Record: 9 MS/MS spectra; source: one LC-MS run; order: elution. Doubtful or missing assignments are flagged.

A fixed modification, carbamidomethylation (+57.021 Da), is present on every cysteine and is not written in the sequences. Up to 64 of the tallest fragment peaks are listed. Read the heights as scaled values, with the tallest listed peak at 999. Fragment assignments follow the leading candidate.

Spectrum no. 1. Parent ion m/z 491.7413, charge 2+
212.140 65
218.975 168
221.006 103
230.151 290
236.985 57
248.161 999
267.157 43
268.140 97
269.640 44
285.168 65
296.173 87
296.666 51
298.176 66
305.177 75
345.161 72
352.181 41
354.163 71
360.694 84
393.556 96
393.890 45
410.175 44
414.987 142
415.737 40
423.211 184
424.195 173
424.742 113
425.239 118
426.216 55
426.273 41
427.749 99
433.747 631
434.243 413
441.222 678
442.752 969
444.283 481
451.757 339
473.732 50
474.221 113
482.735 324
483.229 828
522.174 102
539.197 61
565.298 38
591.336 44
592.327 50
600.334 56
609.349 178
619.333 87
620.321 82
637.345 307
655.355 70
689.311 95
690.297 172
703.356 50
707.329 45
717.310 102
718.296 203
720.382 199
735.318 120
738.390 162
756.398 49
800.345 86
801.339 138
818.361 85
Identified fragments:
  248.16 y2
  442.75 precursor-98^2+
  483.23 precursor-17^2+
  441.22 b4-98
  444.28 y4
  482.74 precursor-18^2+
  637.35 b6-98
  230.15 y2-18
  718.30 b6-17
  738.39 b7-98
  735.32 b6
  717.31 b6-18
  522.17 b4-17
  268.14 b2-17
  818.36 b7-18
  298.18 int(PVT)
  285.17 b2
  539.20 b4
  600.33 y6-98
  707.33 a6
  410.18 b7-17^2+
  269.64 b5-98^2+
  267.16 b2-18
  426.27 y4-18
Best match: QRSS(+79.97)PVTK 90% / QRS(+79.97)SPVTK 10%
Same sequence; the site is what is uncertain.
Protein: Serine/arginine repetitive matrix protein 1 (SRRM1, Q8IYB3) | Stretches of unproven order: Q1-R2, S3-S4, P5-V6, T7-K8

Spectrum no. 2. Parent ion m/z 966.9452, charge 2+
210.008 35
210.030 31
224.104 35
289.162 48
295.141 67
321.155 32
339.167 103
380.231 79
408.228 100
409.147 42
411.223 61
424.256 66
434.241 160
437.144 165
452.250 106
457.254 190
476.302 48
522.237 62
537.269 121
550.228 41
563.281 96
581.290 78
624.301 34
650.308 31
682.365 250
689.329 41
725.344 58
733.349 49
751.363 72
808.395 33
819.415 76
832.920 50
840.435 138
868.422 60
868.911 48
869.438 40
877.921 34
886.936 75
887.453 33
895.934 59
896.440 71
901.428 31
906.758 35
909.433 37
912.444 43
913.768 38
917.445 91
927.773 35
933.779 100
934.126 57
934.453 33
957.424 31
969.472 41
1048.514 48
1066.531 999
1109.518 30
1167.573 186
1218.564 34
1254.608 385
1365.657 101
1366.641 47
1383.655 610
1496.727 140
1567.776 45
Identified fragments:
  1066.53 y11
  1383.66 y14
  1254.61 y13
  682.37 y7
  457.25 y5
  1167.57 y12
  437.14 b4
  1496.73 y15
  840.44 y9
  452.25 b5-98
  339.17 b4-98
  581.29 b6-98
  522.24 a5
  411.22 int(PAIE)
  832.92 y17^2+
  1048.51 y11-18
  289.16 y3
  1567.78 y16
  409.15 a4
  969.47 y10
  550.23 b5
Best match: TS(+79.97)PAIESTPEGTPQPAGGR 85% / T(+79.97)SPAIESTPEGTPQPAGGR 10%
Same sequence; the site is what is uncertain.
Protein: Inositol polyphosphate multikinase (IPMK, Q8NFU5) | Stretches of unproven order: T1-S2, G11-T12, P13-Q14, P15-A16, G17-R19

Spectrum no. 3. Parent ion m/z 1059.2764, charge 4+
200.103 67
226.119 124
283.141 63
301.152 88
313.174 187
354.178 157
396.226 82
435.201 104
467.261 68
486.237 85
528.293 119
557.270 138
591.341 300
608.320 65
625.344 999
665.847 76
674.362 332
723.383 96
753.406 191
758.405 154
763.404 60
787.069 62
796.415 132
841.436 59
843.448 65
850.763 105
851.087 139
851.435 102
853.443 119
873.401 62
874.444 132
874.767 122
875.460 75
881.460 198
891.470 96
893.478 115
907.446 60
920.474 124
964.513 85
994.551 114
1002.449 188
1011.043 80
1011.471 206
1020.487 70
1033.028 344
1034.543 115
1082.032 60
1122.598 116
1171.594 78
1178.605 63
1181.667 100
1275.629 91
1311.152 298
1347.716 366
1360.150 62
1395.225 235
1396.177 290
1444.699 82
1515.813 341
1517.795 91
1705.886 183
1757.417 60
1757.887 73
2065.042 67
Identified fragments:
  625.34 y5
  1347.72 y11
  1033.03 b18-98^2+
  1515.81 y13
  674.36 y11^2+
  1311.15 b23-98^2+
  1395.23 b25-98^2+
  881.46 y7
  753.41 y6
  313.17 y5^2+
  354.18 int(QPQ)
  758.41 y13^2+
  557.27 int(PPQYA)
  226.12 int(QP)
  920.47 b16-98^2+
  528.29 y4
  1122.60 y9
  994.55 y8
  435.20 b4-98
  723.38 int(PQQLQQ)
  1275.63 b22-98^2+
  486.24 int(PPQY)
  665.85 y11-17^2+
  875.46 y15^2+
  467.26 int(PLQQ)
  2065.04 b18-98
  843.45 b8-98
  608.32 y5-17
  1360.15 b23^2+
Best match: LS(+79.97)DHPPTLPLQQHQHQPQPPQYAPAPQQLQQPPQQR 70% / LSDHPPT(+79.97)LPLQQHQHQPQPPQYAPAPQQLQQPPQQR 20%
Same sequence; the site is what is uncertain.
Protein: GRB2-related adapter protein 2 (GRAP2, O75791)

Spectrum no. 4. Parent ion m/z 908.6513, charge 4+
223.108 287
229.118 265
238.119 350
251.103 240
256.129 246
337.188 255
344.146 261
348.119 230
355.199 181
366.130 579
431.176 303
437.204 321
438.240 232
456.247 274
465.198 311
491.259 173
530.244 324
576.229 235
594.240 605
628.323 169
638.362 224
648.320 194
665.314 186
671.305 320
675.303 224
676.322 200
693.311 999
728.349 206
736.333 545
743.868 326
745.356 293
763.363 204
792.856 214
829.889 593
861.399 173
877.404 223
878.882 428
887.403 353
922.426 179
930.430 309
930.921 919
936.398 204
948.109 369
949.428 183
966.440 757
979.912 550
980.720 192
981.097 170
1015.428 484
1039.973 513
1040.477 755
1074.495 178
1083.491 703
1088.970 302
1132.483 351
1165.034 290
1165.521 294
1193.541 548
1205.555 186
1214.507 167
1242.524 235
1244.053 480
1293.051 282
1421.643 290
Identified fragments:
  693.31 b6
  930.92 y17-98^2+
  966.44 y18-98^2+
  1040.48 y19-98^2+ iso1
  1083.49 y20-98^2+
  594.24 b5
  829.89 y15-98^2+
  366.13 b3
  979.91 y17^2+
  1193.54 y22-98^2+
  1039.97 y19-98^2+
  1015.43 y18^2+
  1244.05 y23-98^2+
  878.88 y15^2+
  887.40 y16-98^2+
  1132.48 y20^2+
  238.12 int(PAS-18)
  743.87 y13-98^2+
  437.20 a4
  671.31 int(PLRHS(+79.97))
  465.20 b4
  930.43 b9-18
  431.18 int(SDVE)
  1088.97 y19^2+
  1165.03 y21-98^2+
  223.11 a2
  1293.05 y23^2+
  456.25 int(PASVT)
  229.12 int(VE)
  344.15 int(DVE)
  256.13 int(PAS)
  251.10 b2
  576.23 b5-18
  1242.52 y22^2+
  348.12 b3-18
  675.30 b6-18
  792.86 y13^2+
  936.40 y16^2+
  1205.56 b12
  665.31 a6
  355.20 int(VPAS)
  861.40 b8
  491.26 y4-98
  628.32 y5-98
Best match: YSDVEVPASVTGYSFASDGDSGTCSPLRHS(+79.97)FQK 50% / YSDVEVPASVTGYSFASDGDSGTCS(+79.97)PLRHSFQK 30% / YSDVEVPASVTGYSFASDGDS(+79.97)GTCSPLRHSFQK 10% / YSDVEVPASVTGYSFASDGDSGT(+79.97)CSPLRHSFQK 5%
Same sequence; the site is what is uncertain.
Protein: Alpha-adducin (ADD1, P35611)

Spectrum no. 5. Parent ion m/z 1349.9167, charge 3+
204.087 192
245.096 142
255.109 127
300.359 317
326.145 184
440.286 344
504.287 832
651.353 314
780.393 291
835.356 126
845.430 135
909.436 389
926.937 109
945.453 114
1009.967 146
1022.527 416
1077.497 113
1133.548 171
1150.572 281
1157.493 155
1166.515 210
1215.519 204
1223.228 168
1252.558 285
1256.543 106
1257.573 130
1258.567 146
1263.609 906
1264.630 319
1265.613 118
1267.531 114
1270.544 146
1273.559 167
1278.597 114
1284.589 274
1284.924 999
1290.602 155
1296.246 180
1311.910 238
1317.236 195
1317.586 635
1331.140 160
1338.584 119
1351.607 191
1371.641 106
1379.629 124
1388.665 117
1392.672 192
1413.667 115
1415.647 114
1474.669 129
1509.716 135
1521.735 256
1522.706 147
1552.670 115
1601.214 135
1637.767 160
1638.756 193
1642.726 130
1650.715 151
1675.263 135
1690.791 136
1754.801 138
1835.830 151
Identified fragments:
  504.29 y4
  1022.53 y8
  909.44 y7
  440.29 y4-64
  651.35 y5
  780.39 y6
  1150.57 y9
  1521.74 y12
  1317.24 precursor-98^3+
  326.15 b4-18
  1133.55 y9-17
  1157.49 b20-98^2+
  255.11 b3-18
  835.36 b8
  1379.63 y22-98^2+
  1077.50 b10
Best match: NASASFQELEDKKELS(+79.97)EES(+79.97)EDEELQLEEFPM(+15.99)LK 70% / NAS(+79.97)AS(+79.97)FQELEDKKELSEESEDEELQLEEFPM(+15.99)LK 10% / NAS(+79.97)ASFQELEDKKELS(+79.97)EESEDEELQLEEFPM(+15.99)LK 5%
Same sequence; the site is what is uncertain.
Protein: DnaJ homolog subfamily C member 2 (DNAJC2, Q99543)

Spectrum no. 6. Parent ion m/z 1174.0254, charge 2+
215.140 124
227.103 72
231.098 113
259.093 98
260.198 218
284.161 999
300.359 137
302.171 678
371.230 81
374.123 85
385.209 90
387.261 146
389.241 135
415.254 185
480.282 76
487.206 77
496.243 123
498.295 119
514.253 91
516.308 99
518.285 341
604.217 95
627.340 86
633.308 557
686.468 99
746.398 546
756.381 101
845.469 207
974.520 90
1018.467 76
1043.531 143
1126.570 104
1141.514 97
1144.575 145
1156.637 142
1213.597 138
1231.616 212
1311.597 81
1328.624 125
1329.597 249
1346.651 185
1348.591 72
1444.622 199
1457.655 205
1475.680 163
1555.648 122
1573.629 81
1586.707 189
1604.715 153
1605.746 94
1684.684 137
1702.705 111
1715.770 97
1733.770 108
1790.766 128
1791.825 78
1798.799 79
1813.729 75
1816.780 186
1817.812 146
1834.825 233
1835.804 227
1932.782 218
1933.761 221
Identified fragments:
  284.16 b3-18
  302.17 b3
  633.31 y5
  746.40 y6
  518.29 y4
  1329.60 y11
  1834.83 y16-98
  1932.78 y16
  260.20 y2
  1231.62 y11-98
  845.47 y7
  1444.62 y12
  415.25 b4
  1346.65 y12-98
  1475.68 y13-98
  1604.72 y14-98
  387.26 a4
  1144.58 y10-98
  1043.53 y9-98
  1684.68 y14-18
  389.24 y3
  215.14 int(IT)
  1555.65 y13-18
  498.30 b5-18
  231.10 int(TE)
  1702.71 y14
  1733.77 y15-98
  756.38 b7-18
  516.31 b5
  259.09 int(EE)
  1141.51 y9
  974.52 y8
  627.34 b6-18
  374.12 int(EED)
  1573.63 y13
  1311.60 y11-18
  371.23 y3-18
  487.21 int(LDEE)
  1018.47 b9
  1813.73 y15-18
Best match: TSLITEEEDSTS(+79.97)EVLDEELK 98%
Protein: Soluble lamin-associated protein of 75 kDa (FAM169A, Q9Y6X4) | Stretches of unproven order: T1-L3, S10-T11, L19-K20

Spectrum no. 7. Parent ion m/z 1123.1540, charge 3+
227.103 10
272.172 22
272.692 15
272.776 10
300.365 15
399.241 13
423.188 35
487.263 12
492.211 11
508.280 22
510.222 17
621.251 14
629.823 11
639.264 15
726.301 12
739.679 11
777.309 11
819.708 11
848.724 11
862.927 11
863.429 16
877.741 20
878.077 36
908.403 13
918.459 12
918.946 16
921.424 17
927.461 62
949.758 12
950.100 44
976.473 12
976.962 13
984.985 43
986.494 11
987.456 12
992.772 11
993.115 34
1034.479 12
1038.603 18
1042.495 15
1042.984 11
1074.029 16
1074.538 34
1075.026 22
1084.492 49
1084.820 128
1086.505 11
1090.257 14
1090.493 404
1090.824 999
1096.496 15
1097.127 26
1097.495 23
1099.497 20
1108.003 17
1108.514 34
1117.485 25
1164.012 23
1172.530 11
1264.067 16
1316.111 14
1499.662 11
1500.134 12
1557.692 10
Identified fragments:
  1090.82 precursor-98^3+ iso1
  1090.49 precursor-98^3+
  927.46 y15^2+
  984.99 y16^2+
  423.19 b4-98
  993.12 y25^3+ iso1
  1108.51 y18^2+ iso1
  1117.49 precursor-17^3+
  1164.01 y19-17^2+
  272.17 y2
  508.28 y9^2+
  1099.50 y18-17^2+
  1108.00 y18^2+
  510.22 b5-98
  918.95 y15-17^2+
  863.43 y14^2+ iso1
  1264.07 y21-17^2+
  639.26 b6-98
  1042.50 y17^2+
  1316.11 y22^2+
  399.24 y7^2+
  976.47 y16-17^2+
  918.46 y15-18^2+
  726.30 b7-98
  629.82 y11^2+
  862.93 y14^2+
  1172.53 y19^2+
  992.77 y25^3+
  1499.66 b26-98^2+
Best match: (-17.03)-QLS(+79.97)ESESSLEMDDERYFNEMSAQGLRPR 45% / (-17.03)-QLSES(+79.97)ESSLEMDDERYFNEMSAQGLRPR 40% / (-17.03)-QLSESES(+79.97)SLEMDDERYFNEMSAQGLRPR 10%
Same sequence; the site is what is uncertain.
Protein: Coiled-coil domain-containing protein 6 (CCDC6, Q16204)

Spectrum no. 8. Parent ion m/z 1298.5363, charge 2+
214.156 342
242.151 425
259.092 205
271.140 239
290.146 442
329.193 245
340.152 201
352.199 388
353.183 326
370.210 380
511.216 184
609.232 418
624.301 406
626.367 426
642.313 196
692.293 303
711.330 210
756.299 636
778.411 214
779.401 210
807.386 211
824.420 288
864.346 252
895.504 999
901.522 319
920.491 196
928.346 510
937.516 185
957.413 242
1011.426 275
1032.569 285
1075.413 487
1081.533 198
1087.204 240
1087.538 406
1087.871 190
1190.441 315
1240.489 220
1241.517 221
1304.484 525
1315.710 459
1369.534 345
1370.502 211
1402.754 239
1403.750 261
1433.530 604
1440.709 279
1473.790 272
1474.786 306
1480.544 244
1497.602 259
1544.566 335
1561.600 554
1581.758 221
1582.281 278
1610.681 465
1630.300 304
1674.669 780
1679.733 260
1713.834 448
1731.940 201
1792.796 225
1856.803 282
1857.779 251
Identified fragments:
  1674.67 y14
  756.30 y6
  1433.53 y12
  1561.60 y13
  1304.48 y11
  928.35 y8
  1075.41 y9
  1610.68 y14-64
  290.15 y2
  609.23 y5
  624.30 b6-18
  1369.53 y12-64
  1544.57 y13-17
  1190.44 y10
  824.42 b8-98
  864.35 y8-64
  271.14 int(VGN)
  1240.49 y11-64
  711.33 b7-98
  259.09 b2
  340.15 b3-18
  642.31 b6
  511.22 b5-18
Best match: EEVGNIS(+79.97)ILQENDFGDFGM(+15.99)DDR 99%
Protein: Double-strand-break repair protein rad21 homolog (RAD21, O60216) | Stretches of unproven order: V3-I6, S7-I8, G15-D16, G18-D20, D21-R22

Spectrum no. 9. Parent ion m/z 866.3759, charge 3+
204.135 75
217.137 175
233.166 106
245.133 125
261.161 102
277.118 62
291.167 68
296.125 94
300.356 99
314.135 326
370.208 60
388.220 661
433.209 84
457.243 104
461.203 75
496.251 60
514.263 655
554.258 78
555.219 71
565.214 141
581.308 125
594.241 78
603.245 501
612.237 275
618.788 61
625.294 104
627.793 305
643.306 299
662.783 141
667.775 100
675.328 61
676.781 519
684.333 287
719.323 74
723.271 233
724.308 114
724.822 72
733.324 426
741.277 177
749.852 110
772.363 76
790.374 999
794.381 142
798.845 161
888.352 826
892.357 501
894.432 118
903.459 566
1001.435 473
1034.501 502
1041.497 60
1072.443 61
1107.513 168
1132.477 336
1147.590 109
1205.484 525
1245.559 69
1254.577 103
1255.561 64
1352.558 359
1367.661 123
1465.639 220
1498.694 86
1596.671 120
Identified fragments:
  790.37 y8-98
  888.35 y8
  388.22 y4
  514.26 y6-98
  903.46 y9-98
  1205.48 b11
  676.78 b12^2+
  1034.50 y10-98
  892.36 b8
  603.25 b11^2+
  1001.44 y9
  733.32 b13^2+
  1352.56 b12
  1132.48 y10
  314.14 int(PTD)
  627.79 b12-98^2+
  643.31 y7-98
  684.33 b13-98^2+
  612.24 y6
  723.27 y7-18
  1465.64 b13
  741.28 y7
  217.14 int(LM-28)
  1107.51 b11-98
  798.85 b14^2+
  794.38 b8-98
  565.21 b5
  245.13 int(LM)
  581.31 int(PRPTE)
  1367.66 b13-98
  1596.67 b14
  749.85 b14-98^2+
  1147.59 y11-98
  233.17 int(FL-28)
  457.24 y5-98
  1254.58 b12-98
  261.16 int(FL)
  667.78 b12-18^2+
  296.13 int(PTD-18)
  1498.69 b14-98
  554.26 b11-98^2+
  594.24 b11-18^2+
  204.14 y2
  461.20 int(PTDF)
  555.22 y5
  1245.56 y11
  291.17 y3
  277.12 int(FE)
  1072.44 b10-18
  370.21 y4-18
Best match: SGS(+79.97)PRPTEPTDFLMLFEGS(+79.97)PSGK 65% / S(+79.97)GSPRPTEPTDFLMLFEGS(+79.97)PSGK 30%
Same sequence; the site is what is uncertain.
Protein: Centrosomal protein of 131 kDa (CEP131, Q9UPN4)

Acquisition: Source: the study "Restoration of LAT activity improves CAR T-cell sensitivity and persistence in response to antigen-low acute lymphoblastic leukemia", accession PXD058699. The analysed material came from Homo sapiens. The sample: strain: Jurkat (CD22BBz CAR clone) co-incubated with NALM6; material: cells; time: 15 min co-incubation; extract: phosphopeptides (TiO2 and Fe-NTA enrichment); fraction: high pH fraction 11. Proteins were subjected to digestion with trypsin. Acquired on Q Exactive HF-X with HCD.